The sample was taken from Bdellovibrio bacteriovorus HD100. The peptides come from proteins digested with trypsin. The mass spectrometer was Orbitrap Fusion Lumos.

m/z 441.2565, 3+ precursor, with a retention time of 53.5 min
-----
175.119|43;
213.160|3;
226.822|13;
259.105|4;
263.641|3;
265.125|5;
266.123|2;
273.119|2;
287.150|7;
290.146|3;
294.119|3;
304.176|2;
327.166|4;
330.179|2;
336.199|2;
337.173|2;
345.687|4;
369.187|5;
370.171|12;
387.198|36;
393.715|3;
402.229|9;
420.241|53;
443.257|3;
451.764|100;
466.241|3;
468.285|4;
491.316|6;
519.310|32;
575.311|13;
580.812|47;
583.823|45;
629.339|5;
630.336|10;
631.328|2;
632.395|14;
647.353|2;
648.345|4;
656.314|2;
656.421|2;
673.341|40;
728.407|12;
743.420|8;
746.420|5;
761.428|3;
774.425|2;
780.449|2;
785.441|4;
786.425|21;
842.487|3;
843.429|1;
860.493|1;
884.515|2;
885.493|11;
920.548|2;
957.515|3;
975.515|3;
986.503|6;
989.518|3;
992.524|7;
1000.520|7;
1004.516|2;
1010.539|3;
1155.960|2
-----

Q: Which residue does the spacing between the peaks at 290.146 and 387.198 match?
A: Peak-to-peak difference 97.052; matches proline (P), residue mass 97.053.

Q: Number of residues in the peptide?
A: The peptide is 8 residues long.

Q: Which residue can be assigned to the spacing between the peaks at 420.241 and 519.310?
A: The gap comes to 99.069. The residue that fits is valine (V), residue mass 99.068.

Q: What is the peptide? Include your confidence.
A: [+304.2071]-DVLFRPDR
Assignment confidence: 0.99
Not ruled out: -

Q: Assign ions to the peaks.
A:
175.119 y(1)
213.160 internal VL
263.641 y(4)-NH3++
273.119 y(2)-NH3
290.146 y(2)
304.176 internal FR
337.173 y(5)-NH3++
345.687 y(5)++
369.187 y(3)-H2O
370.171 y(3)-NH3
387.198 y(3)
393.715 y(6)-NH3++
402.229 y(6)++
420.241 b(1)
451.764 y(7)++
468.285 b(5)++
491.316 a(2)
519.310 b(2)
632.395 b(3)
673.341 y(5)-NH3
785.441 y(6)-H2O
786.425 y(6)-NH3
884.515 y(7)-H2O
885.493 y(7)-NH3

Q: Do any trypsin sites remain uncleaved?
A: No, none.

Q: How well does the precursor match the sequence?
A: The m/z should be 441.2564 in theory, so the error is +0.1 ppm.

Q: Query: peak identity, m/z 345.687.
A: Identity of m/z 345.687: y(5)++ - the last 5 residues (FRPDR), charge 2+.

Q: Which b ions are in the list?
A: b1, b2, b3 and b5.